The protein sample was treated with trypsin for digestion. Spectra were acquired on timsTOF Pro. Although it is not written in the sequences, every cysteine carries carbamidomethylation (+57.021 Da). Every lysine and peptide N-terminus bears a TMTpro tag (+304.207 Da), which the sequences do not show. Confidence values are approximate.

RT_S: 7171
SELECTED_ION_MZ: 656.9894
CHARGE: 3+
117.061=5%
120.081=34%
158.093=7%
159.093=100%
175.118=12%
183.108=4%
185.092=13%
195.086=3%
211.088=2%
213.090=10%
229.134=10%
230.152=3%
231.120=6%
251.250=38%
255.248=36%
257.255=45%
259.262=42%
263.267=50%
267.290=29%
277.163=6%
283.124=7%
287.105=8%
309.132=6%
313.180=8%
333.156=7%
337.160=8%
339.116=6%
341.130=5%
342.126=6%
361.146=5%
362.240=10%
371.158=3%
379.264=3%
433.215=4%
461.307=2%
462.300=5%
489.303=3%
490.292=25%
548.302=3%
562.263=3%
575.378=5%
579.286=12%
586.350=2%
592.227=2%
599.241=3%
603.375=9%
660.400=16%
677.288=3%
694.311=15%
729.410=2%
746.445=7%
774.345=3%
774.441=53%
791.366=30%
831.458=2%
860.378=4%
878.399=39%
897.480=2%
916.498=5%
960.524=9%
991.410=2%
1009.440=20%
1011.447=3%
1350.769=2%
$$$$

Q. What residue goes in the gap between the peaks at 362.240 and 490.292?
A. A difference of 128.052 is observed; it matches glutamine (Q), residue mass 128.059.

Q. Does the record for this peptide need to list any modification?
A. Nope.

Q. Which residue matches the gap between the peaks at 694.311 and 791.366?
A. A residue mass of 97.053, that of proline (P), matches the observed gap of 97.055.

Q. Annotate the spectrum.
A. 120.08: F immonium | 158.09: y1-NH3 | 159.09: W immonium | 175.12: y1 | 185.09: int(SP) | 342.13: int(PDE) | 362.24: b1 | 433.22: y3-NH3 | 462.30: a2 | 490.29: b2 | 562.26: y4-NH3 | 575.38: a3 | 579.29: y4 | 586.35: b3-NH3 | 603.38: b3 | 660.40: b4 | 677.29: y5-NH3 | 694.31: y5 | 746.45: a5 | 774.35: y6-NH3 | 774.44: b5 | 791.37: y6 | 860.38: y7-H2O | 878.40: y7 | 960.52: b6 | 1009.44: y8

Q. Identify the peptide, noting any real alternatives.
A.
1. GQLGNWMSPDEFQR | 0.99